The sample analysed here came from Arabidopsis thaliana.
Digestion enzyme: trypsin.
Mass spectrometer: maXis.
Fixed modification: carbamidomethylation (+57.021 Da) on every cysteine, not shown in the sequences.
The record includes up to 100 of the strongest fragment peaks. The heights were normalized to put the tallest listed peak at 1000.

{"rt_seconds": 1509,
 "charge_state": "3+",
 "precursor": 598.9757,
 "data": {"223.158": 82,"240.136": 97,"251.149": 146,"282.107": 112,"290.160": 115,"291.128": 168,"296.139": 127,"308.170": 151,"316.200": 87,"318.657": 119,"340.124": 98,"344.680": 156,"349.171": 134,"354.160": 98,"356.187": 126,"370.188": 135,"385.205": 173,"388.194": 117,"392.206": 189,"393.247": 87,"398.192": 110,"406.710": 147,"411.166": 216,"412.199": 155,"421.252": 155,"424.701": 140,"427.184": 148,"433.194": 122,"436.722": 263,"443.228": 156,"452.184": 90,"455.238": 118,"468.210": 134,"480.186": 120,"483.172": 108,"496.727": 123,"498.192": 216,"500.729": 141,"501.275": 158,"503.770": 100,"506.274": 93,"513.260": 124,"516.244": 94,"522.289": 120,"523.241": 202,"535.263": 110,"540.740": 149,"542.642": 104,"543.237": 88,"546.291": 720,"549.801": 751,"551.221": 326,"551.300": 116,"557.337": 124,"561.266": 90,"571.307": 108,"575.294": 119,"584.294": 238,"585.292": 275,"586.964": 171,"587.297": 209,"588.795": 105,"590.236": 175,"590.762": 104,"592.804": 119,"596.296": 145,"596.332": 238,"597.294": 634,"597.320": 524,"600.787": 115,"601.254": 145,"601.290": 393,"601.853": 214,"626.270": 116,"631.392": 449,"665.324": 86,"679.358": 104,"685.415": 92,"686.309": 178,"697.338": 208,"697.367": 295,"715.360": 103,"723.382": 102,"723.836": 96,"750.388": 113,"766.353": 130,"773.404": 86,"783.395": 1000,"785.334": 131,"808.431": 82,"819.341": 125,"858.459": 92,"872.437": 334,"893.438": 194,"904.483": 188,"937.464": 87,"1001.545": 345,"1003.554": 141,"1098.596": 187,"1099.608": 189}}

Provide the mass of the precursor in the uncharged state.
Result 1793.905 Da; calc: (m/z − 1.00728) × 3.

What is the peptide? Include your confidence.
ASHDSAKPPGSEPIVFR, probability 99%

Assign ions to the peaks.
296.14: b(3) | 316.20: y(5)^2+ | 340.12: int. SHD | 349.17: b(7)^2+ | 411.17: b(4) | 421.25: y(3) | 468.21: int. PPGSE | 480.19: b(5)-H2O | 498.19: b(5) | 501.28: y(9)^2+ | 549.80: y(10)^2+ | 551.22: b(6)-H2O | 575.29: y(16)^3+ | 631.39: y(5) | 697.34: b(7) | 750.39: y(14)^2+ | 904.48: y(8) | 1001.55: y(9) | 1098.60: y(10) | 1099.61: y(10) 13C